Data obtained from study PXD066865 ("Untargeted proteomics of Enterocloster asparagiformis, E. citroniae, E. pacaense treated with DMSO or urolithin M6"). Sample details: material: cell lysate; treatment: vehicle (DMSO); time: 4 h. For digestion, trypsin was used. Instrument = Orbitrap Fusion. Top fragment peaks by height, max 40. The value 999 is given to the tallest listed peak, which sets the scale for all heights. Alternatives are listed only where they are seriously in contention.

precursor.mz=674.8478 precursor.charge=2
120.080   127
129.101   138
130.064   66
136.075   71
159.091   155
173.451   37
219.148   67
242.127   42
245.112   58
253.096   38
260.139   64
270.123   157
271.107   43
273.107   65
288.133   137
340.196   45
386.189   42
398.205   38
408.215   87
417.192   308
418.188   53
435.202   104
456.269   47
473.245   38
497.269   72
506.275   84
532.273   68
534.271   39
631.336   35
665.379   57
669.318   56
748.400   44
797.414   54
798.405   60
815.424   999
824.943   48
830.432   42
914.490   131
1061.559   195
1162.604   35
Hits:
  WTFVPSVNVGDK 99%
Theoretical neutral mass: 1347.6823 Da | Mass error: -0.9 ppm | Bond coverage: 5 of 11 | Source protein: V-type ATP synthase alpha chain (atpA, A0ABV1D1J5) | Observed mass: 1347.681 Da | Residues the ladder does not order: P5-V7, N8-K12
Ion assignments:
y5 532.27
y8 815.42
y8^2 408.22
y9 914.49
y10 1061.56
y11 1162.60
b2 288.13
b3 435.20
b4 534.27
y1-H2O 129.10
y2-NH3 245.11
y8-H2O 797.41
b2-H2O 270.12
b3-H2O 417.19
a2 260.14
a4 506.28
internal PSVN 398.21
internal PSVNV 497.27
immonium F 120.08
immonium W 159.09